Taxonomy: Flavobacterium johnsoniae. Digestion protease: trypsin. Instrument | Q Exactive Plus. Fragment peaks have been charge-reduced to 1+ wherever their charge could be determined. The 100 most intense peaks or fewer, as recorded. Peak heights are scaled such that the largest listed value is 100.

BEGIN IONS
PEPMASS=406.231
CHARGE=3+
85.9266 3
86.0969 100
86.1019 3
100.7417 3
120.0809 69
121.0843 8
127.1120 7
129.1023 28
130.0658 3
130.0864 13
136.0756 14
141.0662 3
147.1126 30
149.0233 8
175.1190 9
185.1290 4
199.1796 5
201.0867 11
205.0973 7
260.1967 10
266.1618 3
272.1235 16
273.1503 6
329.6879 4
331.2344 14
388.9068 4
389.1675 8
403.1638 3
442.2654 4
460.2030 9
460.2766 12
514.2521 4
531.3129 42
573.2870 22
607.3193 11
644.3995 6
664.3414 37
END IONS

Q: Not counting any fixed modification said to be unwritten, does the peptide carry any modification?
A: No, there is none to report.

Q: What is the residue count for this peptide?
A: A total of 11 residues.

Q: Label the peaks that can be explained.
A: 147.1126 y1 +K | 260.1967 y2 +L | 331.2344 y3 +A | 460.2766 y4 +E | 531.3129 y5 +A | 266.1618 y5++ | 644.3995 y6 +L | 460.2030 b4 | 573.2870 b5 +L | 129.1023 y1-H2O | 130.0864 y1-NH3 | 442.2654 y4-H2O | 185.1290 internal-LA | 201.0867 internal-AE | 272.1235 internal-AEA | 86.0969 imm(L/I)

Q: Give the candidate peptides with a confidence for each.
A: SKEDLLAEALK
Conf.: 99%
Next best: none close

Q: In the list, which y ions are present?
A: y1, y2, y3, y4, y5 and y6.